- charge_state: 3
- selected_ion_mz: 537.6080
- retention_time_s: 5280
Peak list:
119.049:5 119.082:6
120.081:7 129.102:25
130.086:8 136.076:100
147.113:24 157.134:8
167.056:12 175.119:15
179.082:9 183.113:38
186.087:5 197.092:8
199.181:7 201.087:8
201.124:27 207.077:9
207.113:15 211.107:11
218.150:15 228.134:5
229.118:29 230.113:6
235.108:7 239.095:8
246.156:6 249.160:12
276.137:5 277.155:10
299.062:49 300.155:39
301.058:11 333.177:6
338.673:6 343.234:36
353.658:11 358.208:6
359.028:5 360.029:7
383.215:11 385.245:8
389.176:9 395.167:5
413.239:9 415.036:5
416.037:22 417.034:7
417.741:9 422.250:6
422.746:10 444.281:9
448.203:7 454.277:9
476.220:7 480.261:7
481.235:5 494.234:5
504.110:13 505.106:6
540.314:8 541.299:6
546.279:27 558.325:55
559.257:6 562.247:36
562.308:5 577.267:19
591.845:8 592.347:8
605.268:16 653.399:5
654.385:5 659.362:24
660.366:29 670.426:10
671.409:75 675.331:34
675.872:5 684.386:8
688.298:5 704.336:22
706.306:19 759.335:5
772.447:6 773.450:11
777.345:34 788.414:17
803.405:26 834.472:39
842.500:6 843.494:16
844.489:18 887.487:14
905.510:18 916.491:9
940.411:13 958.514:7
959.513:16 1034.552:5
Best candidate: M[+15.9949]KETAEAYLNTPVK
Estimated probability: 99%
Chemical formula: C70H115N17O24S
Error: +0.0 ppm
Share of listed intensity explained: 37%
Bonds covered: 9 of 13
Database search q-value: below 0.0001
Organism: Drosophila melanogaster
Measured neutral mass: 1609.802 Da
Order not shown by the fragments: M1-K2, E3-A5, P12-V13
Fragment annotation: 136.076 -> immonium Y; 671.409 -> y6; 558.325 -> y5; 834.472 -> y7; 343.234 -> y3; 777.345 -> b7; 129.102 -> y1-18; 147.113 -> y1; 577.267 -> b5; 706.306 -> b6; 905.510 -> y8; 940.411 -> b8; 353.658 -> b6^2+; 444.281 -> y4; 389.176 -> b7^2+; 417.741 -> y7^2+; 540.314 -> y5-18; 130.086 -> y1-17; 541.299 -> y5-17; 559.257 -> b5-18; 688.298 -> b6-18; 654.385 -> y6-17; 759.335 -> b7-18; 276.137 -> b2; 653.399 -> y6-18; 1034.552 -> y9

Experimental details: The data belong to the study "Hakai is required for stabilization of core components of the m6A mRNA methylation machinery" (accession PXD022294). The sample is from Drosophila melanogaster. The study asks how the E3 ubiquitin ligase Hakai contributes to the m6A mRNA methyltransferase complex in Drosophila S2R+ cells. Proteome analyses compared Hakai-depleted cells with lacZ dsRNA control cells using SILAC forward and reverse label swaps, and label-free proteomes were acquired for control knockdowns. Recorded for this sample: strain: S2R+; material: cells; genotype: control knockdown (lacZ dsRNA). Digest: trypsin. Run on Q Exactive Plus, fragmented with HCD.